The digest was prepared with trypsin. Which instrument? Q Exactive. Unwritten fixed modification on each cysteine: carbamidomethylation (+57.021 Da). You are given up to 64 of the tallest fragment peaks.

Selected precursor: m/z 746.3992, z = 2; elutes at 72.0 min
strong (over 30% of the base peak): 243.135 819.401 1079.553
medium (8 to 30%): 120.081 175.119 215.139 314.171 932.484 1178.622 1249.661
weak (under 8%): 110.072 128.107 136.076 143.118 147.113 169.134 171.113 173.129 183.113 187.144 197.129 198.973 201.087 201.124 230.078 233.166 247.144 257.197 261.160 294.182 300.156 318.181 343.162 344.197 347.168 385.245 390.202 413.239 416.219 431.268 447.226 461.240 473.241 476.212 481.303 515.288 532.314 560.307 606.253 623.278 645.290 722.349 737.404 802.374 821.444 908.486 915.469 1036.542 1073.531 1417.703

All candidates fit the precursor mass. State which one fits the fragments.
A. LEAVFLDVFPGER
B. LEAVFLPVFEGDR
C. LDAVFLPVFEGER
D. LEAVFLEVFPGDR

B, peptide LEAVFLPVFEGDR. Series b and y, matched ions: 10 for A, 14 for B, 2 for C and 11 for D.

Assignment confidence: near certain
Annotation: 819.401 y7, 1079.553 y9, 243.135 b2, 932.484 y8, 314.171 b3, 1249.661 y11, 1178.622 y10, 215.139 a2, 175.119 y1, 120.081 imm F, 347.168 y3, 802.374 y7-NH3, 385.245 a4, 623.278 y5, 318.181 int AVF, 143.118 int AV-CO, 261.160 int FL, 197.129 int PV, 413.239 b4, 233.166 int FL-CO, 171.113 int AV, 300.156 int EAV, 247.144 int VF, 722.349 y6, 169.134 int PV-CO, 201.087 int EA, 532.314 a5, 473.241 int PVFE, 447.226 int EAVF, 476.212 y4, 431.268 int AVFL, 606.253 y5-NH3, 645.290 int PVFEGD, 344.197 int PVF, 560.307 b5